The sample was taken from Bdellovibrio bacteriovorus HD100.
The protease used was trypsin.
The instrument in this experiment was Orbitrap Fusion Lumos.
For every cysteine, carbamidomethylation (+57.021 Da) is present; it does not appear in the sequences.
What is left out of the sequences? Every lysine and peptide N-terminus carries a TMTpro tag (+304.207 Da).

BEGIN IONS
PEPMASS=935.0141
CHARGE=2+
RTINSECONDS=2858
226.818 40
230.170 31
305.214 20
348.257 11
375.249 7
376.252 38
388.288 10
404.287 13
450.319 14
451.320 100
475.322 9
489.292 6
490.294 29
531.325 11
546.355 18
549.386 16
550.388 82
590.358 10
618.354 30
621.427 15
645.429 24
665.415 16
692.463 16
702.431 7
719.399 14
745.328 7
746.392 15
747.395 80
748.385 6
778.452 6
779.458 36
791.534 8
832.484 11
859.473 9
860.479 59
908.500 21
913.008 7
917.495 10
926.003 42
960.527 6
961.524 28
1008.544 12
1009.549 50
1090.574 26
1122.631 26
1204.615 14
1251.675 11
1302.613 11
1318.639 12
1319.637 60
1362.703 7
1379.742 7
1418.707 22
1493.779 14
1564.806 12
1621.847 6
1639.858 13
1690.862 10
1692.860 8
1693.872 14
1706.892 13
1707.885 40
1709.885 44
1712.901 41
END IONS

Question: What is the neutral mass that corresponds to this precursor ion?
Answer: Computed: 1868.014 Da. Method: (m/z − 1.00728) × 2.

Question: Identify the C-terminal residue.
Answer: Lysine (K).

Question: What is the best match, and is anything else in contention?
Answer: ANQEITENDVK
P(correct): 99%
Other candidates: none

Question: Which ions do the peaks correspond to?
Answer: whole tag 305.214, a1+ 348.257, b1+ 376.252, y1+ 451.320, b2+ 490.294, y2+ 550.388, a3+ 590.358, b3+ 618.354, y3+ 665.415, a4+ 719.399, b4+ 747.395, y4+ 779.458, a5+ 832.484, b5+ 860.479, y5+ 908.500, prec-H2O++ 926.003, b6+ 961.524, y6+ 1009.549, b7+ 1090.574, y7+ 1122.631, b8+ 1204.615, y8+ 1251.675, b9-NH3+ 1302.613, b9+ 1319.637, y9-NH3+ 1362.703, y9+ 1379.742, b10+ 1418.707, y10+ 1493.779

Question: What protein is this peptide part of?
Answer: DNA-directed RNA polymerase subunit beta' (rpoC, Q6MJ10), residues 846 to 856.

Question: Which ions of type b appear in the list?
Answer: b1, b2, b3, b4, b5, b6, b7, b8, b9 and b10.

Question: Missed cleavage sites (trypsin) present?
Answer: None were missed.

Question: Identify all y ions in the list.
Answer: y1, y2, y3, y4, y5, y6, y7, y8, y9 and y10.